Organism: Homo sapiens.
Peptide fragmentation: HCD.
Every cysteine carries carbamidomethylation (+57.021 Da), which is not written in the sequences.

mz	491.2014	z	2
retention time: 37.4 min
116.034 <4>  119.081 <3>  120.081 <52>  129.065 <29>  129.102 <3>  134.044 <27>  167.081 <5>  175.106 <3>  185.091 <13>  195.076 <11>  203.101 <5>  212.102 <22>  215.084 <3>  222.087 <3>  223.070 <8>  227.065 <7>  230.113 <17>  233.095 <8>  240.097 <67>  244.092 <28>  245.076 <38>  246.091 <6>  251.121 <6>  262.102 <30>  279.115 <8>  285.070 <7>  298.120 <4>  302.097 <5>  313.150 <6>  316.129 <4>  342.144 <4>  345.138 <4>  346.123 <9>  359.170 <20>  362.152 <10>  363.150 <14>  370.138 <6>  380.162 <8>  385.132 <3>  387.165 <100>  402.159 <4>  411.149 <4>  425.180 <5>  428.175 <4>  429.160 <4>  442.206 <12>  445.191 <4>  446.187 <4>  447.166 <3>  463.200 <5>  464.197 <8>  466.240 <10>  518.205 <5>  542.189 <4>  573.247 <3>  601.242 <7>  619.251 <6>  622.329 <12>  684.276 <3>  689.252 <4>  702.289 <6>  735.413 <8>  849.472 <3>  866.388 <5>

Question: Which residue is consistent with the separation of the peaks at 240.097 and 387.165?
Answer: Subtraction gives 147.068, which matches the residue mass of phenylalanine (F) (147.068).

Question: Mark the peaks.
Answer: 134.04 is y1 +D, 262.10 is y2 +Q, 363.15 is y3 +T, 464.20 is y4 +T, 240.10 is b2 +(pyro)-QQ, 387.17 is b3 +F, 518.21 is b4 +M, 619.25 is b5 +T, 116.03 is y1-H2O, 244.09 is y2-H2O, 245.08 is y2-NH3, 345.14 is y3-H2O, 346.12 is y3-NH3, 446.19 is y4-H2O, 447.17 is y4-NH3, 222.09 is b2-H2O, 223.07 is b2-NH3, 370.14 is b3-NH3, 601.24 is b5-H2O, 702.29 is b6-H2O, 212.10 is a2, 359.17 is a3, 175.11 is TT-CO internal, 185.09 is TT-H2O internal, 203.10 is TT internal, 215.08 is MT-H2O internal, 230.11 is TQ internal, 233.10 is MT internal, 251.12 is FM-CO internal, 279.12 is FM internal, 362.15 is FMT-H2O internal, 380.16 is FMT internal, 120.08 is imm(F)

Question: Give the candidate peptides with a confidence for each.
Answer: (pyro)-QQFMTTQD - 99%

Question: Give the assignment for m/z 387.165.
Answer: The ion observed at m/z 387.165 is b3. It represents the first 3 residues (QQF), charge 1+.